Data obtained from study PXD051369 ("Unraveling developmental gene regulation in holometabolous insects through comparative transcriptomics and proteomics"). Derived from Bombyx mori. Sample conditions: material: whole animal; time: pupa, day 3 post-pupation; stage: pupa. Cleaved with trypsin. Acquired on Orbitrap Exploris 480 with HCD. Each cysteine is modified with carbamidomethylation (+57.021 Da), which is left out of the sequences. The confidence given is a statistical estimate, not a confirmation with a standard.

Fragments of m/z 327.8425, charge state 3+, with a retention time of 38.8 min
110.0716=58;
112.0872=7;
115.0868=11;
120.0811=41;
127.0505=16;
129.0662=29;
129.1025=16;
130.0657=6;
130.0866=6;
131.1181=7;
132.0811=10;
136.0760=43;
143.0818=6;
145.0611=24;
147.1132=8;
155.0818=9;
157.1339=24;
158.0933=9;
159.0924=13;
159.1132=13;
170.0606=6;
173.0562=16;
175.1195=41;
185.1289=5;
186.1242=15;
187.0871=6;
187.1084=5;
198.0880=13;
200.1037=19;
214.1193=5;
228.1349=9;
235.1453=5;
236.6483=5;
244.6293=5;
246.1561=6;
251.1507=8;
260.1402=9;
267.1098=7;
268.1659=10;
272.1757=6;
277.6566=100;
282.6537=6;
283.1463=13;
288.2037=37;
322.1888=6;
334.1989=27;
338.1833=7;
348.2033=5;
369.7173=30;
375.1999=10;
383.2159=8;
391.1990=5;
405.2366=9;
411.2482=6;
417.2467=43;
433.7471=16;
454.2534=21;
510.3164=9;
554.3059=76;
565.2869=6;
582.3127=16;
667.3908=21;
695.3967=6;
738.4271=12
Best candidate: N(+0.98)GAALHEIR (99%)
Modifications: deamidation on N1; Monoisotopic mass: 980.5039 Da; Mass error: +1.8 ppm; Explained intensity: 61%; Cleavages seen: 8 of 8; Neutral mass: 980.506 Da; Residues the ladder does not order: none
Labelled peaks:
110.0716=58 "imm(H)";
112.0872=7 "imm(R-NH3)";
115.0868=11 "internal AA-CO";
120.0811=41 "unassigned";
127.0505=16 "unassigned";
129.0662=29 "internal GA";
129.1025=16 "unassigned";
130.0657=6 "unassigned";
130.0866=6 "unassigned";
131.1181=7 "unassigned";
132.0811=10 "unassigned";
136.0760=43 "unassigned";
143.0818=6 "internal AA";
145.0611=24 "a2";
147.1132=8 "unassigned";
155.0818=9 "unassigned";
157.1339=24 "internal AL-CO";
158.0933=9 "y1-NH3";
159.0924=13 "unassigned";
159.1132=13 "unassigned";
170.0606=6 "unassigned";
173.0562=16 "b2";
175.1195=41 "y1";
185.1289=5 "internal AL";
186.1242=15 "unassigned";
187.0871=6 "unassigned";
187.1084=5 "unassigned";
198.0880=13 "unassigned";
200.1037=19 "internal GAA";
214.1193=5 "unassigned";
228.1349=9 "unassigned";
235.1453=5 "unassigned";
236.6483=5 "unassigned";
244.6293=5 "unassigned";
246.1561=6 "unassigned";
251.1507=8 "internal LH";
260.1402=9 "unassigned";
267.1098=7 "internal HE";
268.1659=10 "unassigned";
272.1757=6 "unassigned";
277.6566=100 "y4(2+)";
282.6537=6 "unassigned";
283.1463=13 "unassigned";
288.2037=37 "y2";
322.1888=6 "internal ALH";
334.1989=27 "y5(2+)";
338.1833=7 "unassigned";
348.2033=5 "unassigned";
369.7173=30 "y6(2+)";
375.1999=10 "unassigned";
383.2159=8 "unassigned";
391.1990=5 "unassigned";
405.2366=9 "y7(2+)";
411.2482=6 "unassigned";
417.2467=43 "y3";
433.7471=16 "y8(2+)";
454.2534=21 "unassigned";
510.3164=9 "unassigned";
554.3059=76 "y4";
565.2869=6 "unassigned";
582.3127=16 "unassigned";
667.3908=21 "y5";
695.3967=6 "unassigned";
738.4271=12 "y6"